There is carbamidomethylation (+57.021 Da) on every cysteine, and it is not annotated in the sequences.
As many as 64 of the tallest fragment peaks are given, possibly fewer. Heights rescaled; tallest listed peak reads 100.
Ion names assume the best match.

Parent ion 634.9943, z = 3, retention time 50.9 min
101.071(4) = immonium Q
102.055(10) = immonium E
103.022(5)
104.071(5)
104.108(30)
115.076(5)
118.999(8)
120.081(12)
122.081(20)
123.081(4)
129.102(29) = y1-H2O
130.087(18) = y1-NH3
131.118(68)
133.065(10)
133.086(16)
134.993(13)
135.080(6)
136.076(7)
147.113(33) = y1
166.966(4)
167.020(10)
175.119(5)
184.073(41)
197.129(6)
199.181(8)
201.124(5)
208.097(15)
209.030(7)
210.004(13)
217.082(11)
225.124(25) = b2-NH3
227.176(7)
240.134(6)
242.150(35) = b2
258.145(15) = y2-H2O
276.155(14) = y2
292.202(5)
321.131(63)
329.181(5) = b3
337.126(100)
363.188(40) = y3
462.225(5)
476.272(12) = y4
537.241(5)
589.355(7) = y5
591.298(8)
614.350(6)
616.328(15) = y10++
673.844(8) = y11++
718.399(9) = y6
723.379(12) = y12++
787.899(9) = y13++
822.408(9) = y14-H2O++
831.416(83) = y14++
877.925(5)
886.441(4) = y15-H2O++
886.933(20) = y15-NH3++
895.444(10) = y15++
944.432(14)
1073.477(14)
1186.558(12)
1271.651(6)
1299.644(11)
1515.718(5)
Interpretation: LQSEVDRLEDELLSEK, probability 0.99
Molecular formula: C80H135N21O32 | Calculated monoisotopic mass: 1901.9582 Da | Error: +1.5 ppm | Explained intensity: 41% | Backbone bonds with an ion: 12 of 15 | Stretches of unproven order: R7-D10

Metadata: Species sampled: Macrostomum lignano. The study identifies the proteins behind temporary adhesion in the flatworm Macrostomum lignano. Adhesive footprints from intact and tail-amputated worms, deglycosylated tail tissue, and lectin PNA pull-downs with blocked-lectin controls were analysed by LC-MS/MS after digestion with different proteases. Conditions of this sample: strain: DV1. Proteins were cut into peptides with trypsin. Acquisition: HCD on Q Exactive.